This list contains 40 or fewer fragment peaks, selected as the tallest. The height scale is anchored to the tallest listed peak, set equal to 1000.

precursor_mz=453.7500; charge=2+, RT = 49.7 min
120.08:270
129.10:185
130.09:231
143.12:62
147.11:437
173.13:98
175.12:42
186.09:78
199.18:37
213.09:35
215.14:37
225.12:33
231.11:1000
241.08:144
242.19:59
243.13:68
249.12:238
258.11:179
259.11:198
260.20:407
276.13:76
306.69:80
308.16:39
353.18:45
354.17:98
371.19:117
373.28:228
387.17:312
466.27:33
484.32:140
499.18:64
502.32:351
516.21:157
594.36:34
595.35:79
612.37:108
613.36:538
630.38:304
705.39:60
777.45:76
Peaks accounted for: {"147.11": "y1", "260.20": "y2", "373.28": "y3", "502.32": "y4", "630.38": "y5", "777.45": "y6", "129.10": "y1-H2O", "130.09": "y1-NH3", "242.19": "y2-H2O", "484.32": "y4-H2O", "612.37": "y5-H2O", "613.36": "y5-NH3", "306.69": "y5-H2O(2+)", "259.11": "b2-H2O", "387.17": "b3-H2O", "516.21": "b4-H2O", "249.12": "a2", "215.14": "EL-CO internal", "225.12": "EL-H2O internal", "243.13": "EL internal", "258.11": "QE internal", "276.13": "FQ internal", "353.18": "QEL-H2O internal", "371.19": "QEL internal", "120.08": "imm F"}
First choice: EFQELLK, probability 0.99
Calculated monoisotopic mass: 905.4858 Da
Precursor mass error: -0.4 ppm
Matched intensity: 72%
Bond coverage: 6 of 6
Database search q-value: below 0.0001

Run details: Sample source (organism): Moorella thermoacetica ATCC 39073. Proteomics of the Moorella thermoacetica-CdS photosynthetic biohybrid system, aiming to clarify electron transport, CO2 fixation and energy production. Experimental condition: strain: ATCC 39073. The peptides result from digestion with trypsin. The spectra come from Orbitrap Fusion Lumos, and fragmentation was by HCD.